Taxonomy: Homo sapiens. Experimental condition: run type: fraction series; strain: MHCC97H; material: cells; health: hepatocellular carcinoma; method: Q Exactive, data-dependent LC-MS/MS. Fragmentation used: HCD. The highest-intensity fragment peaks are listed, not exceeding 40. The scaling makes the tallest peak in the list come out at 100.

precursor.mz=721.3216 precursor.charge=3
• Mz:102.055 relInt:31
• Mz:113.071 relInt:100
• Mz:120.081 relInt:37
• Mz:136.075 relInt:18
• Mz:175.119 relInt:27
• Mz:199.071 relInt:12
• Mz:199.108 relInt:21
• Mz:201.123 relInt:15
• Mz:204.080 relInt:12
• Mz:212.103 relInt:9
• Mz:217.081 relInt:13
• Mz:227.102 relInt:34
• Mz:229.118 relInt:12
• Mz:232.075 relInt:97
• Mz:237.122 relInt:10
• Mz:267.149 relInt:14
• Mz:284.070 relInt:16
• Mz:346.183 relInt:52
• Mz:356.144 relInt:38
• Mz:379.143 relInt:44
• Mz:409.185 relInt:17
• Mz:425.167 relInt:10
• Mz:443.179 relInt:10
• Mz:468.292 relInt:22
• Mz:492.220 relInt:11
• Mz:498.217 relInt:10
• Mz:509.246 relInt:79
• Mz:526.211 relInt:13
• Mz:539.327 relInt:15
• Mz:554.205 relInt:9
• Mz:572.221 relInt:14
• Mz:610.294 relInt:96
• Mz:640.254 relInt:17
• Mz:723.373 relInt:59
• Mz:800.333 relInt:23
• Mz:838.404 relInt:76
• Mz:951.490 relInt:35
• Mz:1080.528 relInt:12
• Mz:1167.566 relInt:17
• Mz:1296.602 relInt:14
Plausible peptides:
1. [Carbamyl]-GMFFNPEESELDLTYGNR (confidence 0.99)
Mods: carbamylation on the N-terminus
Formula: C94H136N24O33S
Mass error: +0.3 ppm
Backbone bonds with an ion: 14 of 17
Source protein: Glucose-6-phosphate 1-dehydrogenase (G6PD, P11413)
Residues the ladder does not order: G1-M2, P6-E7, G16-N17
Ions assigned:
• Mz:102.055 relInt:31 id:imm. E
• Mz:113.071 relInt:100 id:?
• Mz:120.081 relInt:37 id:imm. F
• Mz:136.075 relInt:18 id:imm. Y
• Mz:175.119 relInt:27 id:y1
• Mz:199.071 relInt:12 id:ES-18 internal
• Mz:199.108 relInt:21 id:PE-28 internal
• Mz:201.123 relInt:15 id:LD-28 internal
• Mz:204.080 relInt:12 id:a2
• Mz:212.103 relInt:9 id:NP internal
• Mz:217.081 relInt:13 id:ES internal
• Mz:227.102 relInt:34 id:PE internal
• Mz:229.118 relInt:12 id:LD internal
• Mz:232.075 relInt:97 id:b2
• Mz:237.122 relInt:10 id:?
• Mz:267.149 relInt:14 id:?
• Mz:284.070 relInt:16 id:?
• Mz:346.183 relInt:52 id:y3
• Mz:356.144 relInt:38 id:PEE internal
• Mz:379.143 relInt:44 id:b3
• Mz:409.185 relInt:17 id:FFN internal
• Mz:425.167 relInt:10 id:?
• Mz:443.179 relInt:10 id:PEES internal
• Mz:468.292 relInt:22 id:?
• Mz:492.220 relInt:11 id:y4-17
• Mz:498.217 relInt:10 id:a4
• Mz:509.246 relInt:79 id:y4
• Mz:526.211 relInt:13 id:b4
• Mz:539.327 relInt:15 id:?
• Mz:554.205 relInt:9 id:?
• Mz:572.221 relInt:14 id:PEESE internal
• Mz:610.294 relInt:96 id:y5
• Mz:640.254 relInt:17 id:b5
• Mz:723.373 relInt:59 id:y6
• Mz:800.333 relInt:23 id:?
• Mz:838.404 relInt:76 id:y7
• Mz:951.490 relInt:35 id:y8
• Mz:1080.528 relInt:12 id:y9
• Mz:1167.566 relInt:17 id:y10
• Mz:1296.602 relInt:14 id:y11